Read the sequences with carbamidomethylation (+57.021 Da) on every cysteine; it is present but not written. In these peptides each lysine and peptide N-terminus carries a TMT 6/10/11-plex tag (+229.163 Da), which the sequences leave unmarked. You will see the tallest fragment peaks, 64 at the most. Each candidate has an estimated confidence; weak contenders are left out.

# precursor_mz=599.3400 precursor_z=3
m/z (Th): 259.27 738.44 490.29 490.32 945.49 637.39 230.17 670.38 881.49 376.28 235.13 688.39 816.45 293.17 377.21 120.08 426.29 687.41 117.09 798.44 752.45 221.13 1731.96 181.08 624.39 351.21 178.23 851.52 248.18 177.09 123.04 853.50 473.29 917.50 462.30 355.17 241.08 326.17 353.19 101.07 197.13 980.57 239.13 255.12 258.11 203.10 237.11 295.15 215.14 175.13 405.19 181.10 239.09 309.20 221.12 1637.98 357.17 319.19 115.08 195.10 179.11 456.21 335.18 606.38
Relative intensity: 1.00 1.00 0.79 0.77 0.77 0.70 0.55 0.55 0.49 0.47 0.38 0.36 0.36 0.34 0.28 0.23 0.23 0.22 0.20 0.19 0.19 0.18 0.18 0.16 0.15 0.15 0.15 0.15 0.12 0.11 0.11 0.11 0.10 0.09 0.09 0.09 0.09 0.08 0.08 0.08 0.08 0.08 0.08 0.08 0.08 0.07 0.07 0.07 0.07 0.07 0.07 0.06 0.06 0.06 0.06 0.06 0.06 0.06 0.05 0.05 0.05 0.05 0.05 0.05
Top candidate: M[+15.9949]LPTQEITFNK [almost certain, 99%]
Mods: oxidation on M1; Theoretical neutral mass: 1794.9956 Da; Precursor error: +1.5 ppm; Explained intensity: 64%; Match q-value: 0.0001; Organism: Bacillus subtilis; Order not shown by the fragments: P3-T4
Interpreted peaks:
* 376.28 = y1
* 490.32 = y2
* 637.39 = y3
* 738.44 = y4
* 851.52 = y5
* 980.57 = y6
* 377.21 = b1
* 490.29 = b2
* 688.39 = b4
* 816.45 = b5
* 945.49 = b6
* 473.29 = y2-NH3
* 426.29 = b2-CH4SO
* 624.39 = b4-CH4SO
* 670.38 = b4-H2O
* 752.45 = b5-CH4SO
* 798.44 = b5-H2O
* 881.49 = b6-CH4SO
* 462.30 = a2
* 917.50 = a6
* 197.13 = internal-IT-H2O
* 215.14 = internal-IT
* 258.11 = internal-QE
* 456.21 = internal-PTQE
* 101.07 = Imm-Q
* 120.08 = Imm-F
* 230.17 = whole tag

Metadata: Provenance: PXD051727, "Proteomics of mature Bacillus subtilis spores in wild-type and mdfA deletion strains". The sample is from Bacillus subtilis PY79. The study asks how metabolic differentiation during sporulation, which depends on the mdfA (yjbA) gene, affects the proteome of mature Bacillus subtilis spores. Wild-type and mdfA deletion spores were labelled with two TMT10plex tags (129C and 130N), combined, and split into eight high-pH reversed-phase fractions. The sample: strain: PY79; material: mature spores; extract: high pH reversed-phase peptide fraction; fraction: 5. Enzyme used for proteolysis: trypsin. The mass spectrometer used for acquisition was Orbitrap Fusion.